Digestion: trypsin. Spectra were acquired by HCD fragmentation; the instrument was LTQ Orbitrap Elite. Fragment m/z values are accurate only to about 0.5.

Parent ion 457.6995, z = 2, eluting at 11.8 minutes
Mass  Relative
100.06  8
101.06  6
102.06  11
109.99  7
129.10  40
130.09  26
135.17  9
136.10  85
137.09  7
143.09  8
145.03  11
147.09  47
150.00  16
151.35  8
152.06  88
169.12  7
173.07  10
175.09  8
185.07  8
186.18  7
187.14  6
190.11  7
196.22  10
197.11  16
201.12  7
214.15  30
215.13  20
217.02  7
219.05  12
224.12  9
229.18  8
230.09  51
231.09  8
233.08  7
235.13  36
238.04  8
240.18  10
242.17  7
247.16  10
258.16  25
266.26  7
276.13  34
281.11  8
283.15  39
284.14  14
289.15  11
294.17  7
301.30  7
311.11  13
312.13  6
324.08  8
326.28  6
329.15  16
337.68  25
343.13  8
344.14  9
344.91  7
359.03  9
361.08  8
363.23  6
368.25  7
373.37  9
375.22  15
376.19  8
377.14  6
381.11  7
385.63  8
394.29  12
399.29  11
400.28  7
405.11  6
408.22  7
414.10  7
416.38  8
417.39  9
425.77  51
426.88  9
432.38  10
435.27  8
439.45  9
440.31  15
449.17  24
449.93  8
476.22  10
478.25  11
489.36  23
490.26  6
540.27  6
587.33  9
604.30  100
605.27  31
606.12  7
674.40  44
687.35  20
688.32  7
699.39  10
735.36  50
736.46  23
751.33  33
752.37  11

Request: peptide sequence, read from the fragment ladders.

The neutral mass of the precursor (m/z 457.6995, 2+) is 913.384 Da.

The y-ion series, read from the C-terminus, with a start of 19.018 (water plus a proton):
y1 147.09: +128.07 = K/Q
y2 276.13: +129.04 = E
y3 375.22: +99.09 = V
y4 489.36: +114.14 = N
y5 604.30: +114.94 = D
y6 751.33: +147.03 = maybe F, or M(+15.99)
The whole peptide (MH+) lies 163.06 above the last y ion, matching Y

With a proton (1.007) as the starting point, the b ladder from the N-terminus reads:
b2 311.11: +310.10 = maybe F + Y, or M(+15.99) + Y; order not shown
b4 540.27: +229.16 = maybe D + N, or K/Q + T; order not shown
From the final b ion to the whole peptide (MH+ minus water): 356.11 = a gap that this step does not resolve

These singly charged ions give only part of the sequence: Y<147.03>DNVE(K/Q).

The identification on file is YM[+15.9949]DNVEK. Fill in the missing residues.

147.03 = M[+15.9949] (calculated 147.035)
Total: 913.385 Da calculated, 913.384 Da from the precursor.

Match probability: 99%
Ions assigned: 604.30: y5, 147.09: y1, 129.10: y1-H2O, 283.15: a2, 276.13: y2, 751.33: y6, 605.27: y5 13C, 258.16: y2-H2O, 489.36: y4, 375.22: y3, 311.11: b2, 752.37: y6 13C, 408.22: b3-H2O, 490.26: y4 13C, 540.27: b4